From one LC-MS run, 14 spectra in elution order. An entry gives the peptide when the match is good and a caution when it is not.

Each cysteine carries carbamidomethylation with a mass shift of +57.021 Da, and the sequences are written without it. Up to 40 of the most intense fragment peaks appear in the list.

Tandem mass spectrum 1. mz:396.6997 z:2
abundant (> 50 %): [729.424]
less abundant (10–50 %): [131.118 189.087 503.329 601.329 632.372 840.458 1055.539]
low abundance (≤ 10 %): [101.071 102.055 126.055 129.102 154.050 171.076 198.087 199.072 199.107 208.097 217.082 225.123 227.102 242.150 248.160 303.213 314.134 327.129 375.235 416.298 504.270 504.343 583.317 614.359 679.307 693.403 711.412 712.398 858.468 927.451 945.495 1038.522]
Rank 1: LGQMDTK
Probability: 0.90
Other possibilities: nothing close
Modified residues: none
Explained intensity: 5%
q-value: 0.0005
Labelled peaks: 101.071 is immonium Q, 129.102 is y1-H2O, 248.160 is y2, 679.307 is y6

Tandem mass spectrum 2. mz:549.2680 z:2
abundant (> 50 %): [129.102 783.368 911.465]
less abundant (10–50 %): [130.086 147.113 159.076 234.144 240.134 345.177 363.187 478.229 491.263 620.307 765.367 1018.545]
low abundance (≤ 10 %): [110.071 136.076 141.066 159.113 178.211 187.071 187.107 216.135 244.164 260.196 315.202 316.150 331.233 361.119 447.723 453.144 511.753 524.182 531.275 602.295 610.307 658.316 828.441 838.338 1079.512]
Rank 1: GEKYECALK
Probability: 0.99
Other possibilities: nothing close
Modified residues: only the fixed ones
Explained intensity: 69%
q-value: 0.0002
Labelled peaks: 129.102 is y1-H2O, 130.086 is y1-NH3, 136.076 is immonium Y, 147.113 is y1, 159.076 is a2, 187.071 is b2, 260.196 is y2, 331.233 is y3, 361.119 is int(ECA), 447.723 is y7-NH3 2+, 453.144 is int(YEC), 478.229 is b4, 491.263 is y4, 511.753 is y8-H2O 2+, 524.182 is int(YECA), 602.295 is y5-H2O, 620.307 is y5, 783.368 is y6, 838.338 is b7, 911.465 is y7

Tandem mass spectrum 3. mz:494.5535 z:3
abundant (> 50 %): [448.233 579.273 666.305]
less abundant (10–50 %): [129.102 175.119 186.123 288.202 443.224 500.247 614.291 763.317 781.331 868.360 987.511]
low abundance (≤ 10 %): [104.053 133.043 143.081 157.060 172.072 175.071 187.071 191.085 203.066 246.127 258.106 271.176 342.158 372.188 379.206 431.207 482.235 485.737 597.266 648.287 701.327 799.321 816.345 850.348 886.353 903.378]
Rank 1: GKGEAGNSDSMCLR
Probability: 0.98
Other possibilities: nothing close
Modified residues: only the fixed ones
Explained intensity: 85%
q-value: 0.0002
Labelled peaks: 104.053 is immonium M, 133.043 is immonium C(cam), 172.072 is int(GN), 175.071 is int(SD-CO), 175.119 is y1, 186.123 is b2, 187.071 is int(GE), 203.066 is int(SD), 258.106 is int(GEA), 271.176 is y2-NH3, 288.202 is y2, 342.158 is b8-H2O 2+, 372.188 is b4, 431.207 is y3-NH3, 443.224 is b5, 448.233 is y3, 482.235 is b6-H2O, 500.247 is b6, 579.273 is y4, 597.266 is b7-NH3, 614.291 is b7, 666.305 is y5, 701.327 is b8, 763.317 is y6-H2O, 781.331 is y6, 799.321 is b9-NH3, 816.345 is b9, 850.348 is y7-H2O, 868.360 is y7, 886.353 is b10-NH3, 903.378 is b10

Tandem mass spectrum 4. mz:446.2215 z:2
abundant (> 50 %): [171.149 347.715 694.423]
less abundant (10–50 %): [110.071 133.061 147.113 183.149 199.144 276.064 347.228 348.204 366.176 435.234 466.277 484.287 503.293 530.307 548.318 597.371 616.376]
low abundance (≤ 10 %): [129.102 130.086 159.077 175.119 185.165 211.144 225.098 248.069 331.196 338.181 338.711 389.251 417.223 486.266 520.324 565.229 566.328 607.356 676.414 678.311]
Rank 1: DCINTIR
Probability: 0.95
Other possibilities: nothing close
Modified residues: only the fixed ones
Explained intensity: 17%
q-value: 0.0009
Labelled peaks: 175.119 is y1, 248.069 is a2, 276.064 is b2, 389.251 is y3, 486.266 is y4-NH3, 503.293 is y4, 616.376 is y5

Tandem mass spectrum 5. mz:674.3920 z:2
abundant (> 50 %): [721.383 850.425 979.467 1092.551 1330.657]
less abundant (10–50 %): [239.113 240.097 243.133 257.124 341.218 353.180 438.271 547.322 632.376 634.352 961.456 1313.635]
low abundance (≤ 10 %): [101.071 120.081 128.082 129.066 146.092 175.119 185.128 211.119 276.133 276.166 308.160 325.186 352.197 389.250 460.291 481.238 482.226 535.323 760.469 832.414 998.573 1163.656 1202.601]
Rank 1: LAFQQKPPPPPK
Probability: 0.90
Other possibilities: nothing close
Modified residues: none
Explained intensity: 11%
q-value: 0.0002
Labelled peaks: 101.071 is immonium Q, 120.081 is immonium F, 185.128 is b2, 341.218 is y3, 438.271 is y4, 535.323 is y5, 632.376 is y6, 760.469 is y7, 1163.656 is y10

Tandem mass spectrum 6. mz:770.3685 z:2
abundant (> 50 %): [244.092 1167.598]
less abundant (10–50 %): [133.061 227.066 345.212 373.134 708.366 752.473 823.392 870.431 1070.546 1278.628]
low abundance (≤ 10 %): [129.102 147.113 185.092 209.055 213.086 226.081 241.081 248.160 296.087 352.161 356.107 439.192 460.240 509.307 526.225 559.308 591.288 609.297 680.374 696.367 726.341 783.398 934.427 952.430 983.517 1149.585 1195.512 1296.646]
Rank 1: DQEPSLSSHVDPTK
Probability: 0.99
Other possibilities: nothing close
Modified residues: none
Explained intensity: 74%
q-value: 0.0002
Labelled peaks: 129.102 is y1-H2O, 147.113 is y1, 185.092 is int(PS), 213.086 is int(DP), 226.081 is b2-H2O, 227.066 is b2-NH3, 244.092 is b2, 248.160 is y2, 345.212 is y3, 352.161 is int(HVD), 356.107 is b3-NH3, 373.134 is b3, 439.192 is int(SHVD), 460.240 is y4, 559.308 is y5, 609.297 is int(PSLSSH), 696.367 is y6, 783.398 is y7, 870.431 is y8, 983.517 is y9, 1070.546 is y10, 1149.585 is y11-H2O, 1167.598 is y11, 1195.512 is b11, 1278.628 is y12-H2O, 1296.646 is y12

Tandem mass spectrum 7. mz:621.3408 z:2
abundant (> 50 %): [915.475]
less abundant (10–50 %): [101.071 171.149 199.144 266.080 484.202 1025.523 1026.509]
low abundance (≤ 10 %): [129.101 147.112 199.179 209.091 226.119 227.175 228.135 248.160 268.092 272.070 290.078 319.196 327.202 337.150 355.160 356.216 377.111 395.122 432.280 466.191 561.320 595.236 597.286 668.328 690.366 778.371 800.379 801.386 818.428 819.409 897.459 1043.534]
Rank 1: VVQPQEEIATK
Probability: 0.99
Other possibilities: nothing close
Modified residues: none
Explained intensity: 79%
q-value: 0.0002
Labelled peaks: 101.071 is immonium Q, 129.101 is y1-H2O, 147.112 is y1, 171.149 is a2, 199.144 is b2, 226.119 is int(QP), 228.135 is int(VQ), 248.160 is y2, 319.196 is y3, 327.202 is b3, 337.150 is int(PQE-H2O), 355.160 is int(PQE), 432.280 is y4, 484.202 is int(PQEE), 561.320 is y5, 597.286 is int(PQEEI), 690.366 is y6, 818.428 is y7, 897.459 is y8-H2O, 915.475 is y8, 1025.523 is y9-H2O, 1026.509 is y9-NH3, 1043.534 is y9

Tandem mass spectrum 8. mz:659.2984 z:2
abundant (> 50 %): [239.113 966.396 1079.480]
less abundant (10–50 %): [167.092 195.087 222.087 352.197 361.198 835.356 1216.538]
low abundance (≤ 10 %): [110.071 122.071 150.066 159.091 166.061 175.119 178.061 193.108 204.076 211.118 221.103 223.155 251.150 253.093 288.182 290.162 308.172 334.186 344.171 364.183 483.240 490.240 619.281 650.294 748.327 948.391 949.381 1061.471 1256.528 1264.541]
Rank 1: THLMSEEEWR
Probability: 0.99
Other possibilities: nothing close
Modified residues: none
Explained intensity: 84%
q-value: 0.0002
Labelled peaks: 110.071 is immonium H, 159.091 is immonium W, 175.119 is y1, 211.118 is a2, 221.103 is b2-H2O, 223.155 is int(HL-CO), 239.113 is b2, 251.150 is int(HL), 334.186 is b3-H2O, 344.171 is y2-NH3, 352.197 is b3, 361.198 is y2, 483.240 is b4, 490.240 is y3, 619.281 is y4, 650.294 is precursor-H2O 2+, 748.327 is y5, 835.356 is y6, 948.391 is y7-H2O, 966.396 is y7, 1061.471 is y8-H2O, 1079.480 is y8, 1216.538 is y9

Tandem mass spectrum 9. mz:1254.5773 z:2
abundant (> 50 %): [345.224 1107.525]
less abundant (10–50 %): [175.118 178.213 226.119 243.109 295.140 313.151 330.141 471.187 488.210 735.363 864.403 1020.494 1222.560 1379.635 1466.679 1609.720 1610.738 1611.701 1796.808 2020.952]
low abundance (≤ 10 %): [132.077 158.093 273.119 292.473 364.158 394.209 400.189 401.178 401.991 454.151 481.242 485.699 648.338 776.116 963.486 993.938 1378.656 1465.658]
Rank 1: SANQSPQSVGSSGVDSGVESTSDGLR
Probability: 0.99
Other possibilities: nothing close
Modified residues: none
Explained intensity: 72%
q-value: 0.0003
Labelled peaks: 158.093 is y1-NH3, 175.118 is y1, 226.119 is int(PQ), 243.109 is int(NQ), 273.119 is b3, 295.140 is int(QSP-H2O), 313.151 is int(QSP), 330.141 is int(NQS), 345.224 is y3, 401.178 is b4, 471.187 is b5-NH3, 488.210 is b5, 648.338 is y6, 735.363 is y7, 864.403 is y8, 963.486 is y9, 1020.494 is y10, 1107.525 is y11, 1222.560 is y12, 1378.656 is y14, 1465.658 is y15, 1609.720 is y17, 2020.952 is y21

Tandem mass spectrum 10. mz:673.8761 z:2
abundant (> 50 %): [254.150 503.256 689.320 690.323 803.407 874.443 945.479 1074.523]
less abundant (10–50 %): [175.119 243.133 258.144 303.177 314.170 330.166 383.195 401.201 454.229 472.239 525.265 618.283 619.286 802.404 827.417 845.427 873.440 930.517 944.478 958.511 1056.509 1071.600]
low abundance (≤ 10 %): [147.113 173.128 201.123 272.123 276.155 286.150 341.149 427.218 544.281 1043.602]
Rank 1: unknown

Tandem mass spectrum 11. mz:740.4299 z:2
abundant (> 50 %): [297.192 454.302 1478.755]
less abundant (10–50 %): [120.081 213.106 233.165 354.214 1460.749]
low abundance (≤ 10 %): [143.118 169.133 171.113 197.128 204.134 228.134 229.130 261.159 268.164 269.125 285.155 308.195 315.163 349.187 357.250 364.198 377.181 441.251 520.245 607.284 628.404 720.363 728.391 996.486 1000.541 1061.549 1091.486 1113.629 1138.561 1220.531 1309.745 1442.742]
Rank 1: VAPVINNGSPTILGK
Probability: 0.90
Other possibilities: nothing close
Modified residues: none
Explained intensity: 8%
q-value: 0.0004
Labelled peaks: 143.118 is a2, 171.113 is b2, 204.134 is y2, 268.164 is b3, 628.404 is y6, 1000.541 is y10, 1113.629 is y11, 1309.745 is y13

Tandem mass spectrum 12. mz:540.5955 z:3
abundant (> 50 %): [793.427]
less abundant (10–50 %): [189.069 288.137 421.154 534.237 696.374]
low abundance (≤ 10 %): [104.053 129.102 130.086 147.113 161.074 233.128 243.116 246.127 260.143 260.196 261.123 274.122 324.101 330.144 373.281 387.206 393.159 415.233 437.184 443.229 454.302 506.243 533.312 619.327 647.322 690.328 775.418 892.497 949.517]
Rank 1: LCYHFGCLDPPLK
Probability: 0.90
Other possibilities: nothing close
Modified residues: only the fixed ones
Explained intensity: 6%
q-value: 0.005
Labelled peaks: 129.102 is y1-H2O, 130.086 is y1-NH3, 147.113 is y1, 246.127 is a2, 260.196 is y2, 274.122 is b2, 437.184 is b3, 454.302 is y4

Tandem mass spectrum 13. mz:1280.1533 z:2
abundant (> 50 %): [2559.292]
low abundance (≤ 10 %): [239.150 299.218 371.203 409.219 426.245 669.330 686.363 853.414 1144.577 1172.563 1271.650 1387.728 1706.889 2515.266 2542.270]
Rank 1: VRDPAGQEGYVPYNILTPYPGPR
Probability: 0.90
Other possibilities: nothing close
Modified residues: none
Explained intensity: 93%
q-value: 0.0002
Labelled peaks: 239.150 is b2-NH3, 371.203 is b3, 409.219 is y4-NH3, 426.245 is y4, 669.330 is y6-NH3, 686.363 is y6, 853.414 is b8, 1144.577 is b21 2+, 1172.563 is b11, 1271.650 is precursor-NH3 2+, 1387.728 is y12, 1706.889 is y15, 2559.292 is precursor

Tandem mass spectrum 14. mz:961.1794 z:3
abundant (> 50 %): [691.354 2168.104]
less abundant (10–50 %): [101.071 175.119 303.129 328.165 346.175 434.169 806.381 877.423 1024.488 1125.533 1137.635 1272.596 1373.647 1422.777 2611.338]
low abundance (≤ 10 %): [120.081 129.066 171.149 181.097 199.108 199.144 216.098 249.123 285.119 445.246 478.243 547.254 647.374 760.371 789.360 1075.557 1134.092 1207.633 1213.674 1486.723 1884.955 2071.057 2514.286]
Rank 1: VVAPTFVPSVEAFDERPGPIQIASQAR
Probability: 0.90
Other possibilities: nothing close
Modified residues: none
Explained intensity: 39%
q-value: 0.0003
Labelled peaks: 101.071 is immonium Q, 120.081 is immonium F, 171.149 is a2, 175.119 is y1, 199.144 is b2, 328.165 is int(PTF-H2O), 346.175 is int(PTF), 445.246 is int(PTFV), 647.374 is y12 2+, 1075.557 is y20-H2O 2+, 1134.092 is y21 2+, 1137.635 is y11, 1207.633 is y22 2+, 1422.777 is y13, 1884.955 is y17, 2071.057 is y19, 2168.104 is y20

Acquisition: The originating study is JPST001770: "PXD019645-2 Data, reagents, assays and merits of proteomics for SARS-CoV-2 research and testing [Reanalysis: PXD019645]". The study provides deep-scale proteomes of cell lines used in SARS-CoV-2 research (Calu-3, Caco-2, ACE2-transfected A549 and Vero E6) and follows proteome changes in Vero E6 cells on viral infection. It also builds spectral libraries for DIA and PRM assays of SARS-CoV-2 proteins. The digesting enzyme was trypsin. Data were collected on Orbitrap Fusion Lumos.